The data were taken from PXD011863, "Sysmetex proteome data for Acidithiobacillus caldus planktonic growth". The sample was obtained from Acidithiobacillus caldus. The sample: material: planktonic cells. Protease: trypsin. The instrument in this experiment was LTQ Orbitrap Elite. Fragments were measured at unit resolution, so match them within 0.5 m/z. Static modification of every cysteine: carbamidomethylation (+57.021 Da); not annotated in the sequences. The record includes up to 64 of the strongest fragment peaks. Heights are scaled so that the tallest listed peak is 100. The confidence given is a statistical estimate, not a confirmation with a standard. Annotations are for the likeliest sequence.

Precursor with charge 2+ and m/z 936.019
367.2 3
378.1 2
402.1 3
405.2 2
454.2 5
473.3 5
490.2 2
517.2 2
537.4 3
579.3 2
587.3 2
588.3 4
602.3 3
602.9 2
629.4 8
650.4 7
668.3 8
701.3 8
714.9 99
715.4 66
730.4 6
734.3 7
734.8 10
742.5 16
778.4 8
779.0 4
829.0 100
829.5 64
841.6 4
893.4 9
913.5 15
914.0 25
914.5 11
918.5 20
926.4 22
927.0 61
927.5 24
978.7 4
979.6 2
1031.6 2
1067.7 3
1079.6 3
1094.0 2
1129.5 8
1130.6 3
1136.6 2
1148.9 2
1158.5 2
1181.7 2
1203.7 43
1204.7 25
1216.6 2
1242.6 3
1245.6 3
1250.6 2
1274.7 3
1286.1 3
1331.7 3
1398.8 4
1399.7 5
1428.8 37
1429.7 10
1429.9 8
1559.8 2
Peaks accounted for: 402.1 is y3, 473.3 is y4, 579.3 is b6-H2O, 602.3 is y11^2, 629.4 is y6, 650.4 is b7-H2O, 668.3 is b7, 714.9 is y14^2, 742.5 is y7, 829.0 is y16^2, 841.6 is y8, 893.4 is b9, 927.0 is parent-H2O^2, 978.7 is y9, 979.6 is y9 isotope, 1129.5 is b11, 1130.6 is b11 isotope, 1203.7 is y11, 1204.7 is y11 isotope, 1242.6 is b12, 1274.7 is y12, 1331.7 is y13, 1398.8 is b14, 1428.8 is y14, 1429.7 is y14 isotope, 1559.8 is y15
Best match: ITPMPGAPQHVLGVANIR 99%
Mods: none | Theoretical neutral mass: 1870.0247 Da | Matched intensity: 57% | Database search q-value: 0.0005 | Source protein: Chemotaxis protein CheV (BAE27_04890, A0A1E7YNW0) | Order taken from the database: I1-T2, P8-Q9, G13-V14, N16-R18